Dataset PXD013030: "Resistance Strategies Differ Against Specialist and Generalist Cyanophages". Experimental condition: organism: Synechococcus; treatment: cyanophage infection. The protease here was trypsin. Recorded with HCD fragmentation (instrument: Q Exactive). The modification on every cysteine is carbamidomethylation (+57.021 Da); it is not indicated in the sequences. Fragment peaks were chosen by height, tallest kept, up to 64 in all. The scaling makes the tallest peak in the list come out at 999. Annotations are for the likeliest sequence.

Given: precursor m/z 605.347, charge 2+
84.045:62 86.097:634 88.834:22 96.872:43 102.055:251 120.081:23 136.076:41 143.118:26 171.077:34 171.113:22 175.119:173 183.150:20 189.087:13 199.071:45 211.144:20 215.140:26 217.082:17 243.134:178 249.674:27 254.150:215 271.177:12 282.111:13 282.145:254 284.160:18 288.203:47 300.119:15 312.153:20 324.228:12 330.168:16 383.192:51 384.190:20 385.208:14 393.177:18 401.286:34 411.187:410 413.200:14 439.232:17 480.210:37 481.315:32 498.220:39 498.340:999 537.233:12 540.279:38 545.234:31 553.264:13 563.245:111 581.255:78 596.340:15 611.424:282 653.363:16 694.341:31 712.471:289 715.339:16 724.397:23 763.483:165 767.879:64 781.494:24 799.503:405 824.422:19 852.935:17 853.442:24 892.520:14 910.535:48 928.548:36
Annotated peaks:
* 84.045 = a1
* 86.097 = imm. L/I
* 102.055 = imm. E
* 143.118 = int(GL-CO)
* 171.077 = int(ST-H2O)
* 171.113 = int(GL)
* 175.119 = y1
* 183.150 = int(LP-CO)
* 189.087 = int(ST)
* 199.071 = int(ES-H2O)
* 211.144 = int(LP)
* 215.140 = int(TL)
* 217.082 = int(ES)
* 243.134 = int(LE)
* 254.150 = a3
* 271.177 = y2-NH3
* 282.145 = b3
* 288.203 = y2
* 312.153 = int(LES-H2O)
* 324.228 = int(LPL)
* 330.168 = int(LES)
* 383.192 = a4
* 393.177 = b4-H2O
* 401.286 = y3
* 411.187 = b4
* 480.210 = b5-H2O
* 481.315 = y4-NH3
* 498.220 = b5
* 498.340 = y4
* 581.255 = b6-H2O
* 596.340 = precursor-H2O 2+
* 611.424 = y5
* 694.341 = b7-H2O
* 712.471 = y6
* 781.494 = y7-H2O
* 799.503 = y7
* 910.535 = y8-H2O
* 928.548 = y8
Possible identities:
  (-17.03)-QGLESTLPLLR (0.99)
Modifications: cyclisation to pyroglutamate on the N-terminus
Molecular formula: C54H92N14O17
Calculated mass: 1208.6765 Da
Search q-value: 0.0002